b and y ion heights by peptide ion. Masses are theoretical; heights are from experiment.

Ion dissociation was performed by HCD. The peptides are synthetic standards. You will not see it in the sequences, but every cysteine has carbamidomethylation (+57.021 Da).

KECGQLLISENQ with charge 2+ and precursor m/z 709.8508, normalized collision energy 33
1272.625 / 0.05 = b11
1158.582 / 0.10 = b10
1029.540 / 0.13 = b9
942.508 / 0.60 = b8
829.424 / 0.83 = b7
716.340 / 0.51 = b6
703.362 / 0.03 = y6
603.255 / 0.16 = b5
590.278 / 0.10 = y5
515.273 / 0.03 = b9²⁺
477.194 / 0.18 = y4
471.758 / 0.03 = b8²⁺
418.175 / 0.06 = b3
415.215 / 0.06 = b7²⁺
390.162 / 0.07 = y3
358.673 / 0.06 = b6²⁺
261.119 / 0.81 = y2
258.145 / 0.06 = b2
147.076 / 1.00 = y1

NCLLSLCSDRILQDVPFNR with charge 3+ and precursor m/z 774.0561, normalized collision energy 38
1023.544 / 0.31 = y17²⁺
967.002 / 0.47 = y16²⁺
910.460 / 0.67 = y15²⁺
875.437 / 0.11 = y7
866.944 / 0.19 = y14²⁺
810.402 / 0.19 = y13²⁺
747.378 / 0.11 = y6
730.386 / 0.08 = y12²⁺
632.352 / 1.00 = y5
629.357 / 0.33 = y10²⁺
533.283 / 0.44 = y4
388.165 / 0.47 = b3
275.081 / 0.86 = b2
175.119 / 0.61 = y1

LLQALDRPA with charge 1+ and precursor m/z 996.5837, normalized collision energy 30
907.536 / 0.03 = b8
810.483 / 0.56 = b7
770.416 / 0.02 = y7
654.382 / 0.08 = b6
642.357 / 0.05 = y6
539.355 / 0.06 = b5
458.236 / 0.05 = y4
426.271 / 0.23 = b4
355.234 / 0.14 = b3
343.209 / 1.00 = y3
227.175 / 0.04 = b2
187.108 / 0.06 = y2

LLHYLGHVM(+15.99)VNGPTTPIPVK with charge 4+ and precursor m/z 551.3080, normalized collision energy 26
933.531 / 0.03 = b8
774.903 / 0.09 = b14²⁺
755.466 / 0.11 = y7
675.853 / 0.61 = b12²⁺
647.342 / 0.24 = b11²⁺
640.382 / 0.03 = b5
590.321 / 0.06 = b10²⁺
553.371 / 1.00 = y5
550.620 / 0.07 = b15³⁺
540.787 / 0.08 = b9²⁺
527.298 / 0.03 = b4
456.318 / 0.03 = y4
450.904 / 0.04 = b12³⁺
426.763 / 0.03 = y8²⁺
417.735 / 0.03 = b7²⁺
364.234 / 0.16 = b3
343.234 / 0.81 = y3
327.713 / 0.07 = y6²⁺
277.189 / 0.41 = y5²⁺
227.175 / 0.09 = b2
147.113 / 0.18 = y1

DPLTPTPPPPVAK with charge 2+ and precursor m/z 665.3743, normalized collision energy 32
1117.662 / 0.02 = y11
1004.578 / 0.12 = y10
903.530 / 0.65 = y9
806.477 / 0.06 = y8
705.429 / 1.00 = y7
625.319 / 0.01 = b6
608.377 / 0.17 = y6
559.334 / 0.02 = y11²⁺
511.324 / 0.17 = y5
502.792 / 0.04 = y10²⁺
452.269 / 0.02 = y9²⁺
427.219 / 0.32 = b4
414.271 / 0.02 = y4
353.218 / 0.19 = y7²⁺
326.171 / 0.34 = b3
218.150 / 0.01 = y2
213.087 / 0.15 = b2
147.113 / 0.06 = y1

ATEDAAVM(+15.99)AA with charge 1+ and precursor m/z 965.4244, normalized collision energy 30
876.377 / 0.08 = b9
805.340 / 0.18 = b8
658.304 / 0.45 = b7
559.236 / 1.00 = b6
488.199 / 0.47 = b5
417.162 / 0.44 = b4
407.196 / 0.50 = y4
308.127 / 0.79 = y3
173.092 / 0.09 = b2

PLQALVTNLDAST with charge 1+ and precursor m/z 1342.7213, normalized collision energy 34
1065.594 / 0.03 = b10
950.567 / 0.03 = b9
837.483 / 0.03 = b8
723.440 / 0.06 = b7
622.392 / 0.16 = b6
523.324 / 0.50 = b5
410.240 / 1.00 = b4
339.203 / 0.88 = b3
211.144 / 0.16 = b2

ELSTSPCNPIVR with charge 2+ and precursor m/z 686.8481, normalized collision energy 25
1130.562 / 0.19 = y10
1043.530 / 0.10 = y9
942.483 / 0.25 = y8
855.451 / 1.00 = y7
758.398 / 0.04 = y6
622.327 / 0.02 = y11²⁺
598.367 / 0.05 = y5
565.785 / 0.12 = y10²⁺
522.269 / 0.02 = y9²⁺
518.246 / 0.08 = b5
484.324 / 0.12 = y4
471.745 / 0.10 = y8²⁺
431.214 / 0.01 = b4
428.229 / 0.22 = y7²⁺
330.166 / 0.06 = b3
274.187 / 0.02 = y2
243.134 / 0.10 = b2
175.119 / 0.07 = y1

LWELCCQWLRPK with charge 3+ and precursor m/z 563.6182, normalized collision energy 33
1389.677 / 0.03 = y10
1260.634 / 0.12 = y9
1176.496 / 0.01 = b8
1147.550 / 0.35 = y8
990.417 / 0.02 = b7
987.519 / 0.30 = y7
827.489 / 0.22 = y6
788.382 / 0.58 = y11²⁺
771.871 / 0.01 = b11²⁺
723.344 / 0.01 = b10²⁺
702.328 / 0.03 = b5
699.430 / 0.49 = y5
695.342 / 1.00 = y10²⁺
630.821 / 0.46 = y9²⁺
574.279 / 0.42 = y8²⁺
542.297 / 0.04 = b4
513.351 / 0.42 = y4
494.263 / 0.07 = y7²⁺
429.213 / 0.15 = b3
400.267 / 0.51 = y3
300.171 / 0.40 = b2
244.166 / 0.43 = y2
147.113 / 0.05 = y1

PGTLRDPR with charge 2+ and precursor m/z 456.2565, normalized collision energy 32
640.341 / 0.76 = b6
525.314 / 0.04 = b5
272.172 / 1.00 = y2
175.119 / 0.14 = y1

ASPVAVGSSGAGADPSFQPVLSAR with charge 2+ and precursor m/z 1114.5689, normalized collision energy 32
1873.940 / 0.02 = y20
1802.903 / 0.04 = y19
1703.835 / 0.16 = y18
1646.813 / 0.05 = y17
1559.781 / 0.07 = y16
1472.749 / 0.09 = y15
1415.728 / 0.04 = y14
1344.691 / 0.13 = y13
1287.669 / 0.04 = y12
1216.632 / 0.10 = y11
1101.605 / 1.00 = y10
1035.534 / 0.01 = y22²⁺
1004.552 / 0.02 = y9
917.520 / 0.03 = y8
884.447 / 0.02 = b11
813.410 / 0.01 = b10
770.452 / 0.09 = y7
756.389 / 0.01 = b9
669.357 / 0.03 = b8
642.393 / 0.37 = y6
582.325 / 0.05 = b7
545.341 / 0.01 = y5
525.303 / 0.12 = b6
446.272 / 0.09 = y4
426.235 / 0.29 = b5
355.198 / 0.17 = b4
333.188 / 0.13 = y3
256.129 / 0.05 = b3
246.156 / 0.04 = y2
175.119 / 0.06 = y1
159.076 / 0.01 = b2

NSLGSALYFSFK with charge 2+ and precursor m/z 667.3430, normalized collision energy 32
1219.636 / 0.02 = y11
1132.604 / 0.29 = y10
1019.520 / 1.00 = y9
962.498 / 0.22 = y8
875.466 / 0.20 = y7
804.429 / 0.24 = y6
691.345 / 0.32 = y5
528.282 / 0.33 = y4
510.263 / 0.03 = y9²⁺
381.213 / 0.30 = y3
372.188 / 0.04 = b4
315.166 / 0.34 = b3
294.181 / 0.12 = y2
202.082 / 0.54 = b2
147.113 / 0.07 = y1

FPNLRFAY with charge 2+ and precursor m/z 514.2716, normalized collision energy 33
880.468 / 0.48 = y7
846.462 / 0.04 = b7
783.415 / 0.85 = y6
775.425 / 0.02 = b6
669.372 / 0.24 = y5
628.357 / 0.06 = b5
556.288 / 0.11 = y4
440.737 / 1.00 = y7²⁺
423.735 / 0.02 = b7²⁺
359.171 / 0.01 = b3
314.682 / 0.03 = b5²⁺
253.118 / 0.04 = y2
245.128 / 0.07 = b2
182.081 / 0.19 = y1